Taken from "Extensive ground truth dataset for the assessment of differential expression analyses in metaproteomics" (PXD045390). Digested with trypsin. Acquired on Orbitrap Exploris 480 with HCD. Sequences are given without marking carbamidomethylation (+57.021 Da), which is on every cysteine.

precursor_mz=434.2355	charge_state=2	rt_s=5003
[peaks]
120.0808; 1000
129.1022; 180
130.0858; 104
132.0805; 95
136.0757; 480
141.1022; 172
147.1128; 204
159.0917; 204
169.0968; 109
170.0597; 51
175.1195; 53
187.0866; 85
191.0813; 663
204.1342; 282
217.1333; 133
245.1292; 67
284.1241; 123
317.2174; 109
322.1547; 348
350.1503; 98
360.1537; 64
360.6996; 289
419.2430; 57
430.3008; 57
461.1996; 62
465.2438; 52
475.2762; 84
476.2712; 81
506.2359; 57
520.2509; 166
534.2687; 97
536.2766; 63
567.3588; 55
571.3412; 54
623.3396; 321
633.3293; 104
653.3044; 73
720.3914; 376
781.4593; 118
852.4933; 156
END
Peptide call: FPFDTIK
Certainty: 95%
Alternative assignments: none
Chemical formula: C43H62N8O11; Error: +3.0 ppm; Share of listed intensity explained: 41%; Bond coverage: 4 of 6; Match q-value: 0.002; Order not shown by the fragments: D4-I6
What each peak is: immonium F = 120.0808, y1-H2O+ = 129.1022, y1-NH3+ = 130.0858, y1+ = 147.1128, a2+ = 217.1333, b2+ = 245.1292, internal PFD = 360.1537, y6++ = 360.6996, internal PFDT = 461.1996, y4+ = 476.2712, y5+ = 623.3396, y6+ = 720.3914
Likely interfering peptide: YWPADVHIIGK, 3+, precursor 433.57. Ions: y2+ = 204.1342, y3+ = 317.2174, b2+ = 350.1503, y4+ = 430.3008, y5+ = 567.3588, y7+ = 781.4593, y8+ = 852.4933